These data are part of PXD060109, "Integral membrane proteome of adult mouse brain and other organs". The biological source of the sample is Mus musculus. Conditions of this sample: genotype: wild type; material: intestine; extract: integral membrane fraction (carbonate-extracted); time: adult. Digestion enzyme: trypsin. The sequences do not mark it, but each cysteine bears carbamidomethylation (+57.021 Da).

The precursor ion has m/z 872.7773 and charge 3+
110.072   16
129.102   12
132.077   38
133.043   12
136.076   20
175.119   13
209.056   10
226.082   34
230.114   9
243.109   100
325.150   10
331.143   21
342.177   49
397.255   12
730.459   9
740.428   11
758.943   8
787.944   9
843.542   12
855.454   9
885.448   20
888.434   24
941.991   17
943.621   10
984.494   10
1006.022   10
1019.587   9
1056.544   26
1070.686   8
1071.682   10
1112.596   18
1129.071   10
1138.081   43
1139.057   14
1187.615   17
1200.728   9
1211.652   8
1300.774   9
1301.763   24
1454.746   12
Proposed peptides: {"NQVYTQLSEVDQVKEDLTEHIK": "99%"}
Modifications: none
Molecular formula: C113H182N30O41
Monoisotopic mass: 2615.3079 Da
Precursor error: +0.8 ppm
Explained intensity: 66%
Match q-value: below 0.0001
Protein: Melanoma inhibitory activity protein 2 (Mia2, Q91ZV0)
Residues: 929-950
Organism: Mus musculus
Neutral mass: 2615.310 Da
Order taken from the database: N1-Q2, S8-V10, D11-Q12, L17-E19, H20-K22
Fragment annotation: y3 397.255, y6 740.428, y7 855.454, y8 984.494, y9 1112.596, y10 1211.652, y12 1454.746, y15^2 885.448, y16^2 941.991, y17^2 1006.022, y18^2 1056.544, y19^2 1138.081, y20^2 1187.615, b2 243.109, b3 342.177, y1-18 129.102, y19-18^2 1129.071, b2-17 226.082, b3-17 325.150, TQ internal 230.114, immonium H 110.072, immonium Y 136.076